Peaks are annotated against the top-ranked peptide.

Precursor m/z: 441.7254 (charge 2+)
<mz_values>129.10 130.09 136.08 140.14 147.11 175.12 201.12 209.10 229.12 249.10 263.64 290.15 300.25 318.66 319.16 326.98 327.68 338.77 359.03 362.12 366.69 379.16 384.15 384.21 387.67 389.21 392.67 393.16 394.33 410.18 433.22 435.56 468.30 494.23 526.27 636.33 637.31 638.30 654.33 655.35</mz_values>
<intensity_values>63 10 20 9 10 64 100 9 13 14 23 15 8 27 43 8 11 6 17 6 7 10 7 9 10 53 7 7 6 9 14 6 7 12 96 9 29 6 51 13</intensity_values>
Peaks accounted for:
mz,ion
175.12,y1
290.15,y2
389.21,y3
526.27,y4
263.64,y4++
654.33,y5
327.68,y5++
384.21,y6++
229.12,b2
494.23,b4
636.33,y5-H2O
637.31,y5-NH3
318.66,y5-H2O++
319.16,y5-NH3++
201.12,a2
433.22,parent-NH3++
Top hit: DLQHVDR - near certain, 99%
Modified residues: none
Calculated monoisotopic mass: 881.4355 Da
Precursor error: +0.8 ppm
Matched intensity: 68%
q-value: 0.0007
Precursor neutral mass: 881.436 Da
Stretches of unproven order: none

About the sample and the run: The peptides result from digestion with trypsin. MS instrument: LTQ Orbitrap Elite | fragmentation: HCD.